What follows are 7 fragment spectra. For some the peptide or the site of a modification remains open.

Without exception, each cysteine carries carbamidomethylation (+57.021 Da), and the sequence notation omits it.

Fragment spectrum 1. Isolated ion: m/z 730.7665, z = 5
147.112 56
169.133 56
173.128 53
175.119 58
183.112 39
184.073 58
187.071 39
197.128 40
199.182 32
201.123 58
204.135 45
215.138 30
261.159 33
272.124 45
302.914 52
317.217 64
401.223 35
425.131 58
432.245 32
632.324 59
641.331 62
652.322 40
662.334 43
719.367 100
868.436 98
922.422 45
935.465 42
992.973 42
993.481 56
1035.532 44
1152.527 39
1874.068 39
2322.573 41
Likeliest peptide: no peptide assigned

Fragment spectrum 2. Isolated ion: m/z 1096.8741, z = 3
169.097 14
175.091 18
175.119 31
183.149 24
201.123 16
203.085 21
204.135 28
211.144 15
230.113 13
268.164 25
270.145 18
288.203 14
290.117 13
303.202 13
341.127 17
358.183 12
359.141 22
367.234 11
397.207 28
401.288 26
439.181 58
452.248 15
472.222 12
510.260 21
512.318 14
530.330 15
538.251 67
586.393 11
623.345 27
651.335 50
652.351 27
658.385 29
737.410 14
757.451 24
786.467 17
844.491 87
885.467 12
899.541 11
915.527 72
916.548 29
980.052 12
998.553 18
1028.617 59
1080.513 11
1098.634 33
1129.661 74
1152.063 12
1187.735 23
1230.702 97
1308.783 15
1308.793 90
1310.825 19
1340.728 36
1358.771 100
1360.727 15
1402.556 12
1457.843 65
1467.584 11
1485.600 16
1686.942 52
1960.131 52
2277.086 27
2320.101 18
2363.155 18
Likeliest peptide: not identified

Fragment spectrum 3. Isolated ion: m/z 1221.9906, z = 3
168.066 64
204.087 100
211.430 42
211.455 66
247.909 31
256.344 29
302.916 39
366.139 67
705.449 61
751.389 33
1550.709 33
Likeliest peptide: NQQLEEENNLLRLKVDILLDMVHLPSTFSVR
Reliability: 35%
Interpreted peaks: 751.389 y13 2+

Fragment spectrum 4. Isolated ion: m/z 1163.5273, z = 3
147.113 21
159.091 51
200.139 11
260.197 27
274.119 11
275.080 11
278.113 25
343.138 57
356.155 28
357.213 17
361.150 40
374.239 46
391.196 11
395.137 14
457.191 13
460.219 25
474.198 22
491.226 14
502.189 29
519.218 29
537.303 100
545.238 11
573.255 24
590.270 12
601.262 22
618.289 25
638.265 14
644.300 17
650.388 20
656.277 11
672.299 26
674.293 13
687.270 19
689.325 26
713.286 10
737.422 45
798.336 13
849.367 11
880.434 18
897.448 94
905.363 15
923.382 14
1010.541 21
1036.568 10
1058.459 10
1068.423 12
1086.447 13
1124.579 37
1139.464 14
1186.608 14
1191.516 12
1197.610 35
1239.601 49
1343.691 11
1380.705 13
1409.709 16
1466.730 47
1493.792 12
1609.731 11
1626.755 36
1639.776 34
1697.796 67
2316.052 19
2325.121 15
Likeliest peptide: no peptide assigned

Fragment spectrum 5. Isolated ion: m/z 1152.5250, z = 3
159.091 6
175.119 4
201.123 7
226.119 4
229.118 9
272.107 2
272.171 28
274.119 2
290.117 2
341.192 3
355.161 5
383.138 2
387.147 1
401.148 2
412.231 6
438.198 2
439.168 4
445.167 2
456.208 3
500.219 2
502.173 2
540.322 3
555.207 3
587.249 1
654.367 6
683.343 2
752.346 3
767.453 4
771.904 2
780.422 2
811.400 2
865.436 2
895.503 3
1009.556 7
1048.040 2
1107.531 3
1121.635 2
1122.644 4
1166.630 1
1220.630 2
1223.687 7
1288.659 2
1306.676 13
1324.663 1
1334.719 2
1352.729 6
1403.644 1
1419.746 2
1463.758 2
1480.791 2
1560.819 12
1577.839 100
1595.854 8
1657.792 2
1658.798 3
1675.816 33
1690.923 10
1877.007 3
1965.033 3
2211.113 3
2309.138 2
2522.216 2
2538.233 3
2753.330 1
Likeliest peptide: no confident match

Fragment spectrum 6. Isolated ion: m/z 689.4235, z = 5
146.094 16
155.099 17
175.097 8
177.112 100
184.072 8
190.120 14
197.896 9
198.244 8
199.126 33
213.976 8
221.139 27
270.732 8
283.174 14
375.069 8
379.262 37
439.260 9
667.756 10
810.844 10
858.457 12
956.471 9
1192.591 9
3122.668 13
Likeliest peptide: not identified

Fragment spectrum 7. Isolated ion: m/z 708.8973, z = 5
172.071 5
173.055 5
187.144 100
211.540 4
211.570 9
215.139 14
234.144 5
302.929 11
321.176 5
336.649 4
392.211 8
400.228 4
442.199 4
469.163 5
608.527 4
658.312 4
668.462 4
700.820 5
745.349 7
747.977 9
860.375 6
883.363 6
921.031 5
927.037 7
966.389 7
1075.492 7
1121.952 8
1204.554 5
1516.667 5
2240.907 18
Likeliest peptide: no confident match

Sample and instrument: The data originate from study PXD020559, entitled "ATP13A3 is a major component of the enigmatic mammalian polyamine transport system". Origin (species): Cricetulus griseus. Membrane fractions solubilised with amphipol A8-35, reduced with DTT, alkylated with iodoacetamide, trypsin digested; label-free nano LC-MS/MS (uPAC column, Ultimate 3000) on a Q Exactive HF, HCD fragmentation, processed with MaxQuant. Digest: trypsin. The data come from Q Exactive HF. Fragment m/z values are singly charged equivalents where a charge could be assigned, and as recorded otherwise.